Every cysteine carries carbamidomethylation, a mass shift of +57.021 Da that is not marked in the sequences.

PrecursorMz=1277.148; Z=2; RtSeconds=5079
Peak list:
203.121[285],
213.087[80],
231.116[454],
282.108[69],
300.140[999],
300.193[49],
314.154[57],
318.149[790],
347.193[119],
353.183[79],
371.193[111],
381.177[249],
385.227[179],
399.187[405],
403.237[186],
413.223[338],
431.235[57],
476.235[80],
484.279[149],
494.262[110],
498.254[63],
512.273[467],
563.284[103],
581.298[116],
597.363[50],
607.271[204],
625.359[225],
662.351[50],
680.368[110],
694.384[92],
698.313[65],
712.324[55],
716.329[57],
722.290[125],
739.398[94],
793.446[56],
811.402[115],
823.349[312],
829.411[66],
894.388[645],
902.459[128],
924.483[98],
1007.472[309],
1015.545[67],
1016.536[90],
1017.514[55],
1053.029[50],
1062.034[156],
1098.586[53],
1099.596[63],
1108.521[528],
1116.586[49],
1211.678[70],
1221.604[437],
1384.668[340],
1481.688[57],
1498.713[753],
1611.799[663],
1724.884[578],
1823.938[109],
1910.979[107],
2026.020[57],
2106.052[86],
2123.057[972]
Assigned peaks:
y3 +AEK: 347.193
y4 +E: 476.235
y5 +M: 607.271
y7 +TD: 823.349
y8 +A: 894.388
y9 +L: 1007.472
y10 +T: 1108.521
y11 +L: 1221.604
y12 +Y: 1384.668
y13 +N: 1498.713
y14 +I: 1611.799
y15 +I: 1724.884
y16 +V: 1823.938
y17 +S: 1910.979
y18 +D: 2026.020
y19 +P: 2123.057
y19²⁺: 1062.034
b2 +VM: 231.116
b3 +S: 318.149
b4 +I: 431.235
b8: 829.411
y13-NH3: 1481.688
y19-H2O²⁺: 1053.029
b3-H2O: 300.140
b4-H2O: 413.223
b8-H2O: 811.402
b9-H2O: 924.483
a2: 203.121
a4: 403.237
internal PD: 213.087
internal SVI: 300.193
internal PDSV: 399.187
internal PDSVI: 512.273
internal PDSVII: 625.359
Suggested sequence: VMSIPDSVIINYLTLATDMEAEK
Match probability: 99%
Lower-ranked matches: none in contention
Share of listed intensity explained: 80%
Bonds covered: 18 of 22
Source protein: Tyrosine--tRNA ligase 2 (tyrS2, Q7N9W0)
Organism: Photorhabdus laumondii
Measured neutral mass: 2552.281 Da

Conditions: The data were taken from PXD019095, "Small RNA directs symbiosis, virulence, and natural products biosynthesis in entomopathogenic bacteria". Organism(s): Photorhabdus laumondii. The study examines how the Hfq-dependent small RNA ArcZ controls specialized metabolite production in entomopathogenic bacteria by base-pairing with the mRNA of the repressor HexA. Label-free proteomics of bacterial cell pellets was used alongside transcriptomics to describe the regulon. The proteins were cleaved with trypsin. Analysis was carried out on Q Exactive.